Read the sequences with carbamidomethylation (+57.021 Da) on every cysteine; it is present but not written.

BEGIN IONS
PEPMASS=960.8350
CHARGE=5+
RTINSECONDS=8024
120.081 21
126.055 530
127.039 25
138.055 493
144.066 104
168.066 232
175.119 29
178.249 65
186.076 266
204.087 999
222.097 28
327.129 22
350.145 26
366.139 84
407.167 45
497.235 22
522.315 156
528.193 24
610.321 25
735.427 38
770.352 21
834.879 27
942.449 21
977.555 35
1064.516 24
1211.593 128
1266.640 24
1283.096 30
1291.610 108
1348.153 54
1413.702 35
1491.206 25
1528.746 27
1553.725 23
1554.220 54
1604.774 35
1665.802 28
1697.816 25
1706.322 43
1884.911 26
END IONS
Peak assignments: 175.119 y1 +R; 522.315 y4 +PHL; 735.427 y6 +NV; 977.555 y8 +LE; 1266.640 y11 +SSD; 1413.702 y12 +F; 1528.746 y13 +D; 1665.802 y14 +H; 942.449 y16++ +AF; 1211.593 y21++; 1291.610 y22++ +C; 1348.153 y23++ +I; 1491.206 y26++ +GTQ; 1283.096 y22-NH3++; 497.235 b5-NH3; 610.321 b6-NH3; 770.352 b7-NH3; 138.055 oxonium HexNAc fragment; 144.066 oxonium HexNAc fragment; 168.066 oxonium HexNAc-2H2O; 186.076 oxonium HexNAc-H2O; 204.087 oxonium HexNAc; 366.139 oxonium HexHexNAc; 528.193 oxonium Hex2HexNAc; 1604.774 Y0++; 1706.322 Y1++; 327.129 int PND; 120.081 Imm-F
Match: INGTQICPNDLVAFHDFSSDLENVPHLR plus an N-glycan near 1591 Da; its composition is open, taking the precursor as the M+1 isotope peak
Reliability: strong, 90%
Other candidates: -

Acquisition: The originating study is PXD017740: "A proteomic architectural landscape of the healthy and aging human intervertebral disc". The sample material stems from Homo sapiens. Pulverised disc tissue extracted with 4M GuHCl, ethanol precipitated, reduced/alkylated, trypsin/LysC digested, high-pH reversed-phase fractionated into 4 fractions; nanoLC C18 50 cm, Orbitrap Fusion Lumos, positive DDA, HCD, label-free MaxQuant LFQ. Recorded for this sample: material: intervertebral disc; extract: 4M guanidine hydrochloride extract, tryptic peptides; fraction: high pH reversed-phase fraction 2. The protease used was trypsin. Precursors were fragmented using HCD; instrument: Orbitrap Fusion Lumos.